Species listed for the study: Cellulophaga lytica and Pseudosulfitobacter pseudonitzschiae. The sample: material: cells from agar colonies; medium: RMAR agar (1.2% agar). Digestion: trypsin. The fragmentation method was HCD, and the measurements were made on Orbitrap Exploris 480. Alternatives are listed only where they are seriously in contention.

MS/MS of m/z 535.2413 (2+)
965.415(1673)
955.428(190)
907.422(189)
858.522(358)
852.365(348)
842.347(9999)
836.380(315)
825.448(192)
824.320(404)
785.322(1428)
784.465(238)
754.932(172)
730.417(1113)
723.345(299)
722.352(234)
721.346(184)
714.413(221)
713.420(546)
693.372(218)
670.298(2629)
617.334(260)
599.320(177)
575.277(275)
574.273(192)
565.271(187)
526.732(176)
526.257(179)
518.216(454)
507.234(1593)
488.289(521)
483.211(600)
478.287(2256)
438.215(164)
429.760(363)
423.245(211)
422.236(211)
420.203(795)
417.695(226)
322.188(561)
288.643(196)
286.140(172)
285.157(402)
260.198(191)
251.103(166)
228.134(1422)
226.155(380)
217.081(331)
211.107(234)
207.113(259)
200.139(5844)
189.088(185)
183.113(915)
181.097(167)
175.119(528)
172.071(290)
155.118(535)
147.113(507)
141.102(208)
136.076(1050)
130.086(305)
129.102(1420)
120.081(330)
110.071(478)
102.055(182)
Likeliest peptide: NLGDYSGGMR
Assignment confidence: 99%
Mods: none; Elemental formula: C43H68N14O16S; Monoisotopic mass: 1068.4658 Da; Precursor error: +2.1 ppm; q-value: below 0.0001; Source protein: Phosphonate-transporting ATPase (Celly_1557, F0R9P9); Location: 130-139; Species: Cellulophaga lytica; Measured neutral mass: 1068.468 Da; Order not fixed by the main ion series: G7-M9
Matched peaks:
842.347 → y8
200.139 → a2
670.298 → y6
507.234 → y5
785.322 → y7
228.134 → b2
136.076 → Imm-Y
420.203 → y4
175.119 → y1
285.157 → b3
211.107 → b2-NH3
955.428 → y9
526.732 → parent-NH3²⁺
286.140 → int LGD
251.103 → int YS